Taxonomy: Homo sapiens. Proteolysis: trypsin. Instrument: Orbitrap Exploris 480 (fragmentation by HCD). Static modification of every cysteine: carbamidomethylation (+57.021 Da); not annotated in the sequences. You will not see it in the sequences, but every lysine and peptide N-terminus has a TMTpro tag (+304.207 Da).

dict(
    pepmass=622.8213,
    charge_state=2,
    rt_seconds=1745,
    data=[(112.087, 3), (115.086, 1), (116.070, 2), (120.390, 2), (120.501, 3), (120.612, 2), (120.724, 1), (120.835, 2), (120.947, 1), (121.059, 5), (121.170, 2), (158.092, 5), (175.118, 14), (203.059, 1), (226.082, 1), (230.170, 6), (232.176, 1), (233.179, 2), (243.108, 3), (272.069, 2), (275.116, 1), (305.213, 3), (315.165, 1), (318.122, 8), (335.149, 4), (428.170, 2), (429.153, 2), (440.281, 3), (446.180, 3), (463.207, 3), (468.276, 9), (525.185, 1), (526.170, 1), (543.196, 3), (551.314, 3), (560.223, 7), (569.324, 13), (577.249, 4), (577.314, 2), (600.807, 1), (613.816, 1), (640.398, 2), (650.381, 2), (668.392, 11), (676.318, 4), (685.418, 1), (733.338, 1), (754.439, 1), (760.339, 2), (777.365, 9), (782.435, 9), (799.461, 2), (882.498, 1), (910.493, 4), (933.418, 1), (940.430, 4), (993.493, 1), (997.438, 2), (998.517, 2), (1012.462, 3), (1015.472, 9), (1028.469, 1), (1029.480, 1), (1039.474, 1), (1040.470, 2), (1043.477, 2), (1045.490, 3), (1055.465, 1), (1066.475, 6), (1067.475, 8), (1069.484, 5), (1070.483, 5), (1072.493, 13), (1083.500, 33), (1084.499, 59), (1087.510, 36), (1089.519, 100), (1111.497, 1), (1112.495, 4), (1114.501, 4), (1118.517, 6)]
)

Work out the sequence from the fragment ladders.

The precursor, m/z 622.8213 with charge state 2+, has neutral mass 1243.628 Da.

Reading from the C-terminal end, the y series starts at water plus a proton (19.018):
y1 175.118: +156.100 = R
y2 335.149: +160.031 = C(+57.02)
y3 463.207: +128.058 = Q
y4 577.249: +114.042 = N
y5 676.318: +99.069 = V
y6 777.365: +101.047 = T
What remains between the final y ion and the whole peptide (MH+)? 467.27 = Y with the terminal +304.21

b-ion ladder, read starting at the N-terminus, from a single proton (1.007):
b1 468.276: +467.269 = Y with the terminal +304.21
b2 569.324: +101.048 = T
b3 668.392: +99.068 = V
b4 782.435: +114.043 = N
b5 910.493: +128.058 = Q
Gap between the last b ion and the whole peptide (MH+, less water): 316.13 = possibly C(+57.02) + R (order not shown)

Peptide: YTVNQCR | calculated mass: 1243.630 Da.

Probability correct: 0.99
Interpreted peaks: imm R-NH3 at 112.087; y1-NH3 at 158.092; y1 at 175.118; intact tag at 305.213; TVN internal at 315.165; y2-NH3 at 318.122; y2 at 335.149; a1 at 440.281; y3-NH3 at 446.180; y3 at 463.207; b1 at 468.276; b2-H2O at 551.314; y4-NH3 at 560.223; b2 at 569.324; y4 at 577.249; p-H2O(2+) at 613.816; a3 at 640.398; b3-H2O at 650.381; b3 at 668.392; y5 at 676.318; a4 at 754.439; y6-NH3 at 760.339; y6 at 777.365; b4 at 782.435; a5 at 882.498; b5 at 910.493